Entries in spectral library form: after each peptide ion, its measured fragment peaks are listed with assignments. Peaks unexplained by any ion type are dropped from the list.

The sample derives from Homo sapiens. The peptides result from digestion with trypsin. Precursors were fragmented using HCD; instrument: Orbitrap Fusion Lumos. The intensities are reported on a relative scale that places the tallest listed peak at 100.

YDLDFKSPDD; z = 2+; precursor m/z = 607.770
120.082 12 Imm-F
136.077 100 Imm-Y
185.094 6 internal SP
201.125 12 internal DL-CO
213.089 10 internal PD
229.120 12 internal DL
249.074 6 y2
251.105 45 a2
276.173 23 internal FK
279.100 52 b2
344.148 16 internal DLD
346.128 35 y3
363.206 9 internal FKS
391.201 8 internal DFK
415.147 6 y4-H2O
433.159 30 y4
478.233 27 internal DFKS
504.286 8 internal LDFK
561.256 18 y5
690.312 6 y6-H2O
708.326 23 y6
823.359 18 y7
936.441 11 y8
1051.465 7 y9
Reliability: confident, 99%

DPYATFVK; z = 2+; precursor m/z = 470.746
120.082 35 Imm-F
129.104 32 y1-H2O
130.087 23 y1-NH3
136.077 68 Imm-Y
147.114 44 y1
185.094 77 a2
207.115 9 internal YA-CO
213.089 33 b2
235.110 10 internal YA
246.183 32 y2
249.126 15 internal TF
302.153 29 internal ATF-H2O
318.148 15 internal YAT-H2O
320.163 16 internal ATF
332.164 10 internal PYA
336.159 15 internal YAT
376.153 15 b3
393.253 24 y3
413.232 40 y7^2
494.302 45 y4
547.330 14 y5-H2O
565.340 100 y5
728.407 100 y6
Reliability: confident, 99%